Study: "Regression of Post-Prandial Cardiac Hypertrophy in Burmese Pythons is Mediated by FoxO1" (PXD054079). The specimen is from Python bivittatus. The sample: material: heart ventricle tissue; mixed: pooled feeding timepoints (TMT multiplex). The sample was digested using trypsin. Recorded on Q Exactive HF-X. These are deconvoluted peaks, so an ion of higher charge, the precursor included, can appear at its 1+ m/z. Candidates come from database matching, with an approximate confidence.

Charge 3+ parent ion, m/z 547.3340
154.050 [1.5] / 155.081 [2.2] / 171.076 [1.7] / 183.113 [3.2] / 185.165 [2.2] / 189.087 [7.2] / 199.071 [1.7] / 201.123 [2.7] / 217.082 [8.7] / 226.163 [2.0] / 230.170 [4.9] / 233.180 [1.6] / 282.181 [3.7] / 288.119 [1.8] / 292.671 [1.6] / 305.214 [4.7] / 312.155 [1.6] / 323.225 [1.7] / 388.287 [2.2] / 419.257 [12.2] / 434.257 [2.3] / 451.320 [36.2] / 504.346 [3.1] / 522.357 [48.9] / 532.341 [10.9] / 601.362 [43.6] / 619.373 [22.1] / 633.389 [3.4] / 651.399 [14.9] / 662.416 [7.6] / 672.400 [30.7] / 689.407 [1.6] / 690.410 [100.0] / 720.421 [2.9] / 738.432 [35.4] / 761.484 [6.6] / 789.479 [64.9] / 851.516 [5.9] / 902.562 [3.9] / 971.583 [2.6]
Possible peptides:
1. (+304.21)-NISAVISEAK(+304.21) [99%]
Monoisotopic mass: 1638.9802 Da; Mass error: +0.0 ppm; Share of listed intensity explained: 94%; From protein: Nebulette isoform X1 (NEBL, A0A9F2NVJ8); Species: Python bivittatus; Neutral mass: 1638.980 Da; Order not shown by the fragments: none
Identified fragments:
internal-IS-H2O	183.113
internal-SE-CO	189.087
internal-SE-H2O	199.071
internal-IS	201.123
internal-SE	217.082
y_1 2+	226.163
internal-SEA	288.119
whole tag	305.214
b_1	419.257
y_1	451.320
a_2	504.346
y_2	522.357
b_2	532.341
b_3-H2O	601.362
b_3	619.373
y_3-H2O	633.389
y_3	651.399
a_4	662.416
b_4-H2O	672.400
b_4	690.410
y_4-H2O	720.421
y_4	738.432
a_5	761.484
b_5	789.479
y_5	851.516
b_6	902.562
b_7-H2O	971.583